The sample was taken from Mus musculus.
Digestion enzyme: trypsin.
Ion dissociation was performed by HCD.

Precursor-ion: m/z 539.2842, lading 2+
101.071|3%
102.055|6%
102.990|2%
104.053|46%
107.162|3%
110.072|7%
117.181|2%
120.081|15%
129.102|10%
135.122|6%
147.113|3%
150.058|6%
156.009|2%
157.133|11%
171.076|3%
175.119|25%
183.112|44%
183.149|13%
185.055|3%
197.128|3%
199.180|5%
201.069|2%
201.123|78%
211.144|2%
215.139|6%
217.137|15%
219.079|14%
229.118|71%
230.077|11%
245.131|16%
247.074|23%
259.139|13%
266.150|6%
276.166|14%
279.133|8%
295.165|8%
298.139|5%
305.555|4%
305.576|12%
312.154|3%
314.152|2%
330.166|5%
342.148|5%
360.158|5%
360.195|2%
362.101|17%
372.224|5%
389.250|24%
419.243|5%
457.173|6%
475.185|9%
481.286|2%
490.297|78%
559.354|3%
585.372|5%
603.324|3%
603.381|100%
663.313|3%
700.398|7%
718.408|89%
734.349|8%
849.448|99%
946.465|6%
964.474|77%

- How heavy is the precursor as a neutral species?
  The neutral mass is 1076.554 Da, from (m/z − 1.00728) × 2.

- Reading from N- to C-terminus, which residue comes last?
  Arginine, R.

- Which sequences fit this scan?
  1) LDMDLTLTR, probability 0.99

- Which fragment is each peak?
  104.053: imm. M | 175.119: y1 | 197.128: internal LT-H2O | 201.123: a2 | 215.139: internal LT | 219.079: internal DM-CO | 229.118: b2 | 247.074: internal DM | 259.139: y2-NH3 | 276.166: y2 | 312.154: internal DLT-H2O | 330.166: internal DLT | 342.148: b3-H2O | 360.158: b3 | 362.101: internal DMD | 372.224: y3-NH3 | 389.250: y3 | 457.173: b4-H2O | 475.185: b4 | 490.297: y4 | 585.372: y5-H2O | 603.381: y5 | 700.398: y6-H2O | 718.408: y6 | 849.448: y7 | 946.465: y8-H2O | 964.474: y8

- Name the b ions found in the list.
  b2, b3 and b4.

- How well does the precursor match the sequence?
  The calculated m/z equals 539.2841; accordingly, the error equals +0.2 ppm.